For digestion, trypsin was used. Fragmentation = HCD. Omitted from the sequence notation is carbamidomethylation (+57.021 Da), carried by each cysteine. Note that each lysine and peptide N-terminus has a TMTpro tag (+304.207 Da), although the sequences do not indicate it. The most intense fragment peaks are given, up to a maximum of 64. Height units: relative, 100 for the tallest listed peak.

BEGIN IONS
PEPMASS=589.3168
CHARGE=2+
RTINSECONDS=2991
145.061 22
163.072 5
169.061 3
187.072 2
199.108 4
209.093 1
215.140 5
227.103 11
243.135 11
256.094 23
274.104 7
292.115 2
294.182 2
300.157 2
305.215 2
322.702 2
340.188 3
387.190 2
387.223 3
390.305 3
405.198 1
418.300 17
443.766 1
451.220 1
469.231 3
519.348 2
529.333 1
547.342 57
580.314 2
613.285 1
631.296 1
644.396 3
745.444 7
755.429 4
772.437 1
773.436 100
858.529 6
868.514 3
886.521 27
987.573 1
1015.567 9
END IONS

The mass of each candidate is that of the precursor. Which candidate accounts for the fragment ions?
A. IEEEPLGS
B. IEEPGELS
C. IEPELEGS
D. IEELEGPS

It's C: IEPELEGS. The number of matched b and y ions is 5 for A, 5 for B, 10 for C and 3 for D.

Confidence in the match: 0.99
Assigned peaks:
163.072,y2+
292.115,y3+
405.198,y4+
631.296,y6+
418.300,b1+
547.342,b2+
644.396,b3+
773.436,b4+
886.521,b5+
1015.567,b6+
145.061,y2-H2O+
274.104,y3-H2O+
387.190,y4-H2O+
613.285,y6-H2O+
529.333,b2-H2O+
755.429,b4-H2O+
868.514,b5-H2O+
390.305,a1+
519.348,a2+
745.444,a4+
858.529,a5+
987.573,a6+
580.314,parent-H2O++
169.061,internal EG-H2O
187.072,internal EG
199.108,internal EP-CO
209.093,internal EP-H2O
215.140,internal EL-CO
227.103,internal EP
243.135,internal EL
300.157,internal LEG
340.188,internal PEL
469.231,internal EPEL
305.215,cleaved tag